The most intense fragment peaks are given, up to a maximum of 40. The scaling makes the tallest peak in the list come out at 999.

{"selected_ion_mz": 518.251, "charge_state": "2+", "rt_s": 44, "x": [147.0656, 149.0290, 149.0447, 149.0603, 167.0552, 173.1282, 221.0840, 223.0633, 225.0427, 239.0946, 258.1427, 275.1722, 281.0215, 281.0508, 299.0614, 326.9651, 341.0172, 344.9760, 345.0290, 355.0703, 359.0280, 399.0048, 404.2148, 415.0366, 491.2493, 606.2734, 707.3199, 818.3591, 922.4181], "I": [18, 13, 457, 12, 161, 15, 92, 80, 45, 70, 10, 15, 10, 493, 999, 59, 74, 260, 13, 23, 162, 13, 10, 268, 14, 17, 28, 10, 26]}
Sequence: LSQTDSEQK [probable]
Theoretical neutral mass: 1034.4880 Da
Intensity explained: 4%
Residues whose order the peaks leave open: S2-Q3, Q8-K9
Peaks accounted for: 275.1722: y2, 404.2148: y3, 491.2493: y4, 606.2734: y5, 707.3199: y6, 922.4181: y8, 258.1427: y2-NH3, 818.3591: y7-NH3, 173.1282: a2

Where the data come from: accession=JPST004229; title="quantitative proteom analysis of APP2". Organism: Arabidopsis thaliana. Digestion: trypsin. Setup: Orbitrap Exploris 480, HCD.